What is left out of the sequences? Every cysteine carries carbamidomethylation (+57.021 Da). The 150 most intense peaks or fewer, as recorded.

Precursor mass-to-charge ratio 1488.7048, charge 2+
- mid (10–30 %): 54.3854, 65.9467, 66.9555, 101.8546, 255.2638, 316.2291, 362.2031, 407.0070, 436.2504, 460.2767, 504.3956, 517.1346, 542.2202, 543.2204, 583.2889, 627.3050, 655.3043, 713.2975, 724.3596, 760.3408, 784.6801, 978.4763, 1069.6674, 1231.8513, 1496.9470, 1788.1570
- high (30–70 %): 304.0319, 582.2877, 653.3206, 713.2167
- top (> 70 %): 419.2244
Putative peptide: DGAGSATLSMAQAGAEFAEFVLQAAYGSQK - 0.60
Measured neutral mass: 2975.395 Da
Peak annotations: 362.2031 = y3 | 419.2244 = y4 | 542.2202 = b7-H2O | 582.2877 = y5 | 583.2889 = y5 iso1 | 653.3206 = y6 | 655.3043 = b8-H2O | 724.3596 = y7 | 760.3408 = b9

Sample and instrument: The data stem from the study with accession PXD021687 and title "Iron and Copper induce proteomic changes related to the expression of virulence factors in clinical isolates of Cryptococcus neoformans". Organism of origin: Cryptococcus neoformans VNI. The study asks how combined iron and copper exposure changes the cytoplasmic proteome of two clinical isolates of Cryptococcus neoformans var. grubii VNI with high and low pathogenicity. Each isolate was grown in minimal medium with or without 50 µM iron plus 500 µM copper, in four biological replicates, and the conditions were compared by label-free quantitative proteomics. Protease: trypsin. Mass spectrometer: Q Exactive HF.